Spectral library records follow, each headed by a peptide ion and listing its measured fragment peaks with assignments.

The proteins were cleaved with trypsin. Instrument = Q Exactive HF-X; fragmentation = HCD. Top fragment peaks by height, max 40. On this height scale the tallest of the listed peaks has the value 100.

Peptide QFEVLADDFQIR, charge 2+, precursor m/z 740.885
102.057 14 E immonium
120.083 16 F immonium
129.104 7
147.114 9
159.094 9
175.122 17 y1
185.131 7 internal LA
229.122 8 internal EV
230.132 18
231.116 35
248.142 34 a2
258.127 23 b2-H2O
259.110 26 b2-NH3
276.138 28 b2
294.185 8
300.937 10
351.207 9
352.210 9
360.159 7
376.192 7 internal FEV
387.172 26 b3-H2O
388.155 55 b3-NH3
405.182 35 b3
446.174 7
447.177 9
459.229 16
486.241 21 b4-H2O
487.226 27 b4-NH3
504.251 9 b4
537.288 11
538.292 39
563.338 36 y4
599.329 7 b5-H2O
678.366 30 y5
731.880 55 prec-H2O++
793.394 39 y6
864.432 100 y7
977.517 97 y8
1076.587 39 y9
1205.631 39 y10
Posterior probability: 0.99

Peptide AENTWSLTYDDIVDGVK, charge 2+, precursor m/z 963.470
136.077 8 Y immonium
147.115 16 y1
159.094 20 W immonium
173.095 16 a2
188.105 12 internal NT-CO
198.090 14 internal NT-H2O
201.090 32 b2
216.101 26 internal NT
228.137 9
288.140 8 internal TW
303.207 33 y3
315.134 23 b3
327.135 8
357.179 10
371.158 12
388.187 9 a4
398.172 30 b4-H2O
416.183 43 b4
418.235 29 y4
517.305 22 y5
541.305 14
556.257 10
557.243 14
574.269 19
580.279 8
584.253 26 b5-H2O
598.287 8
630.392 14 y6
671.286 8 b6-H2O
745.420 16 y7
860.446 23 y8
1023.512 52 y9
1124.561 85 y10
1174.611 18
1237.646 43 y11
1273.683 19
1306.670 10 y12-H2O
1324.681 100 y12
1386.766 9
1510.760 30 y13
Posterior probability: 0.99

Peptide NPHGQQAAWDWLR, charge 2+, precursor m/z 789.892
110.073 33 H immonium
120.083 9
171.115 4
175.121 13 y1
195.091 18 internal HG
267.152 6
305.140 5
323.150 5 internal HGQ
331.155 21 b3-H2O
332.143 4 b3-NH3
349.167 8 b3
451.209 4 internal HGQQ
474.288 21 y3
522.249 4
579.297 4
589.319 5 y4
675.336 4 y11-H2O++
675.834 10 y11-NH3++
684.343 100 y11++
689.334 5
708.414 6
732.871 7 y12++
733.368 8 y12++ 13C
772.868 5
775.400 6 y5
779.461 7
780.887 6 prec-H2O++
781.382 11 prec-NH3++
846.438 8 y6
878.449 4
880.498 13
894.396 6
917.474 9 y7
993.585 5
1045.535 8 y8
1097.514 6
1108.613 6
1173.595 10 y9
1230.617 34 y10
1367.665 6
Posterior probability: 0.99